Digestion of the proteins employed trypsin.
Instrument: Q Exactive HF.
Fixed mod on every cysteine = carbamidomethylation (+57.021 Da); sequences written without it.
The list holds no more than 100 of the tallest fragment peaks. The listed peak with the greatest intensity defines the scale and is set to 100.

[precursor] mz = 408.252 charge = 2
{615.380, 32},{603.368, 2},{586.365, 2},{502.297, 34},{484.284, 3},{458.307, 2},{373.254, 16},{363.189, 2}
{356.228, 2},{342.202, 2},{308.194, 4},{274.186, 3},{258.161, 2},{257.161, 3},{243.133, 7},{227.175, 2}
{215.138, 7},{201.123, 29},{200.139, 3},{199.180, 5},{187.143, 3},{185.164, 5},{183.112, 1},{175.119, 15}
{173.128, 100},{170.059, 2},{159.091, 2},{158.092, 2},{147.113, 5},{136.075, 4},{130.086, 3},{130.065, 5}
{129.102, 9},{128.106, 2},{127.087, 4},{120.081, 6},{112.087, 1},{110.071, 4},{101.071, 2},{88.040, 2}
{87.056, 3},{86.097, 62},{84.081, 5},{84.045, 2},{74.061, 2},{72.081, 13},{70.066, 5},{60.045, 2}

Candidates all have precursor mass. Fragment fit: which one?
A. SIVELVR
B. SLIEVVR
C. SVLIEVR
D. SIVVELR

B - SLIEVVR.

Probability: 0.99
Matched peaks: 60.045 (a1), 72.081 (immonium V), 84.045 (immonium E-H2O), 86.097 (immonium L/I), 112.087 (immonium R-NH3), 158.092 (y1-NH3), 173.128 (a2), 175.119 (y1), 183.112 (b2-H2O), 199.180 (internal LI-CO), 201.123 (b2), 215.138 (internal IE-CO), 227.175 (internal LI), 243.133 (internal IE), 257.161 (y2-NH3), 274.186 (y2), 308.194 (y5^2), 342.202 (internal IEV), 356.228 (y3-NH3), 373.254 (y3), 484.284 (y4-H2O), 502.297 (y4), 615.380 (y5)